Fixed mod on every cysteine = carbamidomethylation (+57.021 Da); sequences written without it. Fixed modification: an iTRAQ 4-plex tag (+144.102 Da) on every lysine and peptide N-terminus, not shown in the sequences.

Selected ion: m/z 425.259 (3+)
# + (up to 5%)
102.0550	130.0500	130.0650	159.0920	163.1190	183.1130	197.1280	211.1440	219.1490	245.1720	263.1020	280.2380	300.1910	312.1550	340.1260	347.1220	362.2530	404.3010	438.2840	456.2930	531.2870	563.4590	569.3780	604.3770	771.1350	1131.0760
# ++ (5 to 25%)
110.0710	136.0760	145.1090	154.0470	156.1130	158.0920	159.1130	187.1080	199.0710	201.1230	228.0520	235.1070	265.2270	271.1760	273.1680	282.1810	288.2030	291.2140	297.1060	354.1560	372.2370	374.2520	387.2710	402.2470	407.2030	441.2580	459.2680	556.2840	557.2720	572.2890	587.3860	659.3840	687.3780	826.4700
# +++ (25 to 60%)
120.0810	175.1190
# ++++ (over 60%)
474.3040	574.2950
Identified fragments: y1 at 175.12; y2 at 288.20; y3 at 387.27; y4 at 474.30; y5 at 587.39; b1 at 273.17; b2 at 372.24; b3 at 459.27; b4 at 574.30; b5 at 687.38; y1-NH3 at 158.09; y2-NH3 at 271.18; y4-H2O at 456.29; y5-H2O at 569.38; b3-H2O at 441.26; b4-H2O at 556.28; b4-NH3 at 557.27; a1 at 245.17; a5 at 659.38; int. VS-CO at 159.11; int. IS-H2O at 183.11; int. VS at 187.11; int. IS at 201.12; int. ISV-H2O at 282.18; int. ISV at 300.19; whole tag at 145.11
Likeliest peptide: QVSDLISVLR (prob. 0.99)
Formula: C53[13C]3H100N15[15N]O17
Monoisotopic mass: 1272.7523 Da
Bond coverage: 9 of 9
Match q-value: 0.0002
Protein: Probable ATP-dependent RNA helicase DDX5 (Ddx5, Q61656)
Protein positions: 452-461
Protein's organism: Mus musculus
Neutral mass: 1272.755 Da

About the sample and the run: Sample from Mus musculus. Recorded for this sample: material: sperm; itraq mix: Cmtm4 knockout and wild type. Proteins were subjected to digestion with trypsin. Acquisition was done on Q Exactive.